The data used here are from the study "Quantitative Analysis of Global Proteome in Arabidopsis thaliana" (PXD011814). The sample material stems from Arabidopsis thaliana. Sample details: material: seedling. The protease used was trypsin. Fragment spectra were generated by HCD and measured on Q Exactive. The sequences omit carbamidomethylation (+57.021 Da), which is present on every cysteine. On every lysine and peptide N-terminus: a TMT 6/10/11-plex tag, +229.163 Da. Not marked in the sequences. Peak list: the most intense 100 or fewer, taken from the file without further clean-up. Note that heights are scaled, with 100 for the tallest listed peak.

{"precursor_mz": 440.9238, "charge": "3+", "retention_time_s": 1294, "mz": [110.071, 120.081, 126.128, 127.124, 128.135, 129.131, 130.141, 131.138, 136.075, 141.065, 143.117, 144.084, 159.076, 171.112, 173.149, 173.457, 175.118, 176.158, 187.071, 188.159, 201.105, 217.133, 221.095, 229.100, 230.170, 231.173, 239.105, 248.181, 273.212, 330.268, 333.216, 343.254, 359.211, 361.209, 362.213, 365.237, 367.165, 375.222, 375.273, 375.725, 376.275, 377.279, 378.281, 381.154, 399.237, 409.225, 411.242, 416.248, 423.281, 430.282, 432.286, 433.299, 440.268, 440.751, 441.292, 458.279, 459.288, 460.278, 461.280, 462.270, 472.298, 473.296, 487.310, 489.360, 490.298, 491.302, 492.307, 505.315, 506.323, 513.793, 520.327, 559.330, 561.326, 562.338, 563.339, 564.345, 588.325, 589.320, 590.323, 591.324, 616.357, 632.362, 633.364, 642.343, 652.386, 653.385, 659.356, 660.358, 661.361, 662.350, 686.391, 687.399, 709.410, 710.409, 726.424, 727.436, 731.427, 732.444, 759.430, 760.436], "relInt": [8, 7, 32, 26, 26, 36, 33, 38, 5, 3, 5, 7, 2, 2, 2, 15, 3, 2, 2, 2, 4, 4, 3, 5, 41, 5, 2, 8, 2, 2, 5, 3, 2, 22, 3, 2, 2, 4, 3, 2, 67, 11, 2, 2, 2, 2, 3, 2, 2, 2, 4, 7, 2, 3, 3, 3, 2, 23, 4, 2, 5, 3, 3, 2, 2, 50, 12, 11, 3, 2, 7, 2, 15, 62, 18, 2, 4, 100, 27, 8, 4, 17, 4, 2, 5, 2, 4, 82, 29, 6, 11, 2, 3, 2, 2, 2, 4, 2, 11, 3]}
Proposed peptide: MVEAVADK
Assignment confidence: 99%
Modifications: only the fixed ones | Formula: C52[13C]8H103N11[15N]2O17S | Precursor mass error: -2.2 ppm | Share of listed intensity explained: 79% | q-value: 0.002 | Precursor neutral mass: 1319.750 Da
Explained peaks:
reporter 126.128
reporter 127.124
reporter 128.135
reporter 129.131
reporter 130.141
reporter 131.138
internal AV-CO 143.117
internal AD-CO 159.076
internal AV 171.112
internal AD 187.071
whole tag 230.170
whole tag isotope 231.173
a1 333.216
b1 361.209
b1 isotope 362.213
y1 376.275
y1 isotope 377.279
y1 2nd isotope 378.281
a2 432.286
b2 460.278
b2 isotope 461.280
y2 491.302
y2 isotope 492.307
a3 561.326
y3 562.338
y3 isotope 563.339
y3 2nd isotope 564.345
b3 589.320
b3 isotope 590.323
b3 2nd isotope 591.324
a4 632.362
a4 isotope 633.364
b4-H2O 642.343
b4 660.358
b4 isotope 661.361
a5 731.427
y5 732.444
b5 759.430
b5 isotope 760.436